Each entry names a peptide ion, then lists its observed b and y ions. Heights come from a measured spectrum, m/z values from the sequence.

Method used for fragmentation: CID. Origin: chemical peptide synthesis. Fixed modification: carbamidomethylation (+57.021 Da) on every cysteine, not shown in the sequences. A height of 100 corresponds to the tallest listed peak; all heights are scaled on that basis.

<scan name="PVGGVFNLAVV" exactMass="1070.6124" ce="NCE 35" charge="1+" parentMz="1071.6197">
<Mz>311.17 401.28 410.24 515.32 557.31 662.39 671.35 761.46 784.44 818.48 855.47 875.50 954.54 974.57</Mz>
<abundance>1.2 2.1 9.5 0.3 13.6 2.0 13.0 0.2 39.5 0.5 47.4 2.6 100.0 0.5</abundance>
<label>"b(4)" "y(4)" "b(5)" "y(5)" "b(6)" "y(6)" "b(7)" "y(7)" "b(8)" "y(8)" "b(9)" "y(9)" "b(10)" "y(10)"</label>
</scan>

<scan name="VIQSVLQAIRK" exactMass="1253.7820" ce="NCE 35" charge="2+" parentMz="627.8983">
<Mz>213.16 303.21 308.20 341.22 414.28 416.30 428.25 457.79 487.34 521.82 527.32 578.36 615.39 640.40 728.48 768.46 827.55 839.50 914.58 952.58 1042.64 1108.68 1155.72</Mz>
<abundance>15.5 24.4 0.9 20.1 18.7 18.7 12.5 8.0 53.6 100.0 20.4 41.5 56.3 8.1 99.0 9.5 21.3 13.0 56.3 7.8 33.4 16.5 0.9</abundance>
<label>"b(2)" "y(2)" "y(5)^2" "b(3)" "y(7)^2" "y(3)" "b(4)" "y(8)^2" "y(4)" "y(9)^2" "b(5)" "y(10)^2" "y(5)" "b(6)" "y(6)" "b(7)" "y(7)" "b(8)" "y(8)" "b(9)" "y(9)" "b(10)" "y(10)"</label>
</scan>

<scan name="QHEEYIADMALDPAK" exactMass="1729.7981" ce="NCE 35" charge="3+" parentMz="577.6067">
<Mz>198.09 218.15 266.12 272.16 307.68 315.20 344.14 373.20 395.17 400.68 430.23 436.20 466.23 493.71 524.21 543.31 559.23 594.75 604.30 614.35 651.30 687.27 708.81 733.35 745.39 757.34 792.85 800.36 860.42 871.39 931.46 986.42 1117.46 1188.50</Mz>
<abundance>1.1 1.1 0.6 0.9 0.6 19.7 2.1 8.5 0.9 6.5 80.0 21.8 12.8 51.1 3.9 94.4 90.4 93.5 8.2 75.9 100.0 10.8 44.3 0.3 21.7 4.7 28.0 23.3 18.4 11.9 7.8 21.0 0.8 3.2</abundance>
<label>"b(3)^2" "y(2)" "b(2)" "y(5)^2" "y(6)^2" "y(3)" "b(5)^2" "y(7)^2" "b(3)" "b(6)^2" "y(4)" "b(7)^2" "y(9)^2" "b(8)^2" "b(4)" "y(5)" "b(9)^2" "b(10)^2" "y(11)^2" "y(6)" "b(11)^2" "b(5)" "b(12)^2" "y(13)^2" "y(7)" "b(13)^2" "b(14)^2" "b(6)" "y(8)" "b(7)" "y(9)" "b(8)" "b(9)" "b(10)"</label>
</scan>